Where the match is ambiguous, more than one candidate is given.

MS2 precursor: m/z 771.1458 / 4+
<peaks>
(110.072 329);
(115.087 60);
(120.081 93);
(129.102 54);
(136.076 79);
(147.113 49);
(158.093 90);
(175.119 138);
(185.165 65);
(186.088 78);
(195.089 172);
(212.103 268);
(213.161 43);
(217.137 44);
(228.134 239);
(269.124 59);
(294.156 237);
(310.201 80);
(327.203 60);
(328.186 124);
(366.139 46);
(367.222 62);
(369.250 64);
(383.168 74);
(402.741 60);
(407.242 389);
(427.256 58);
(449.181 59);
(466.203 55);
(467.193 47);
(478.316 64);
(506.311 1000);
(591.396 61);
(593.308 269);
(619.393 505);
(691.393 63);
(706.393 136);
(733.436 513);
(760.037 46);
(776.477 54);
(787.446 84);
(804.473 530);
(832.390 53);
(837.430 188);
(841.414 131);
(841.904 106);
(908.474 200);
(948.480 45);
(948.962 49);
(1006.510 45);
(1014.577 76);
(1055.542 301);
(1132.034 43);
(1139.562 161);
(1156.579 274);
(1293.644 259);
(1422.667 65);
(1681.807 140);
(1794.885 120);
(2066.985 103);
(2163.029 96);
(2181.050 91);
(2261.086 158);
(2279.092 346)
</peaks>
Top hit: HGVIVINAPNGNTISTAEHTFAMISSLMR (confident)
Mods: none
Calculated monoisotopic mass: 3080.5536 Da
Precursor error: +0.2 ppm
Intensity explained: 85%
Backbone bonds with an ion: 20 of 28
Taxon: Bacillus subtilis
Order not shown by the fragments: H1-G2, G11-N12, S15-E18, S25-M28
Annotation:
m/z 110.072: immonium H
m/z 120.081: immonium F
m/z 158.093: y1-NH3
m/z 175.119: y1
m/z 185.165: int(VI-CO)
m/z 186.088: int(NA)
m/z 195.089: b2
m/z 212.103: int(PN)
m/z 213.161: int(VI)
m/z 228.134: int(IN)
m/z 269.124: int(PNG)
m/z 294.156: b3
m/z 310.201: b6^2
m/z 327.203: int(VIN)
m/z 367.222: b7^2
m/z 369.250: int(GVIV)
m/z 383.168: int(PNGN)
m/z 402.741: b8^2
m/z 407.242: b4
m/z 478.316: a5
m/z 506.311: b5
m/z 591.396: a6
m/z 593.308: y5
m/z 619.393: b6
m/z 706.393: y6
m/z 733.436: b7
m/z 760.037: y21^3
m/z 776.477: a8
m/z 787.446: b8-NH3
m/z 804.473: b8
m/z 832.390: y15-H2O^2
m/z 837.430: y7
m/z 841.414: y15^2
m/z 908.474: y8
m/z 948.480: y17^2
m/z 1055.542: y9
m/z 1139.562: y21^2
m/z 1156.579: y10
m/z 1293.644: y11
m/z 1681.807: y15
m/z 1794.885: y16
m/z 2066.985: y19
m/z 2163.029: y20-H2O
m/z 2181.050: y20
m/z 2261.086: y21-NH3

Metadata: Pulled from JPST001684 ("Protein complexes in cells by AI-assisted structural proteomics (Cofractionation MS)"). Biological source: Bacillus subtilis subsp. subtilis str. 168. Sample conditions: strain: 168. Proteolysis: trypsin. For these measurements the instrument was Q Exactive.